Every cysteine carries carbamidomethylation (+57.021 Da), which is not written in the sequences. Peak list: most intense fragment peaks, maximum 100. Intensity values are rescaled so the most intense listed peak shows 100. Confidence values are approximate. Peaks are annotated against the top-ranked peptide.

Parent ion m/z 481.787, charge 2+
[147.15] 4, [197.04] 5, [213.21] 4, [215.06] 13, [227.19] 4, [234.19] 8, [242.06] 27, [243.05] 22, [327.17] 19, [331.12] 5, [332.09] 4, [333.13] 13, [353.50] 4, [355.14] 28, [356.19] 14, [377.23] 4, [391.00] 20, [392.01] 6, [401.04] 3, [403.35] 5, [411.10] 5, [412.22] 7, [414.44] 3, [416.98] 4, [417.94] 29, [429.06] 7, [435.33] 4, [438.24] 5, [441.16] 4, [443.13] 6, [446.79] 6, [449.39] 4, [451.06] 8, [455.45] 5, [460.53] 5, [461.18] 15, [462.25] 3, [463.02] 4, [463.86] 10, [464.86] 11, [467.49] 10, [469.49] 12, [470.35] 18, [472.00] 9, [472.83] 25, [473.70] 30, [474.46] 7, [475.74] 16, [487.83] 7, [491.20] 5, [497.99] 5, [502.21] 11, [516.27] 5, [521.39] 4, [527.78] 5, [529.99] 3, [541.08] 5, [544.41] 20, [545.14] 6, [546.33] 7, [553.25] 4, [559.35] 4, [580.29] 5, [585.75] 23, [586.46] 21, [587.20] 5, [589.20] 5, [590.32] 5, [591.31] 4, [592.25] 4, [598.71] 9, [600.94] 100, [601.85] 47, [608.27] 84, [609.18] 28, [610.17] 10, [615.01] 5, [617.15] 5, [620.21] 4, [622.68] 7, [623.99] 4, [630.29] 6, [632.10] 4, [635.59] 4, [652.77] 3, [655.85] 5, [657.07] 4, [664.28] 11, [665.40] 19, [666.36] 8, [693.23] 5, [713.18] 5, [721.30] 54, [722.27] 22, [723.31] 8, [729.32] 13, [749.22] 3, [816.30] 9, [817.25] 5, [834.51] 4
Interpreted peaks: 147.15 is y_1, 234.19 is y_2, 333.13 is y_3, 461.18 is y_4, 608.27 is y_5, 721.30 is y_6, 834.51 is y_7, 417.94 is y_7^2, 242.06 is b_3, 355.14 is b_4, 502.21 is b_5, 630.29 is b_6, 729.32 is b_7, 816.30 is b_8, 590.32 is y_5-H2O, 327.17 is a_4, 472.83 is prec-H2O^2, 473.70 is prec-NH3^2, 462.25 is y_4 13C, 609.18 is y_5 13C, 722.27 is y_6 13C, 817.25 is b_8 13C
Best match: AGIIFQVSK
Match confidence: 99%
Modifications: none
Molecular formula: C45H75N11O12
Intensity explained: 39%
Bonds covered: 7 of 8
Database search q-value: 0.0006
Order not fixed by the main ion series: A1-G2

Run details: The digest was prepared with trypsin. The spectra were recorded with CID fragmentation. Fragment m/z values are accurate only to about 0.5.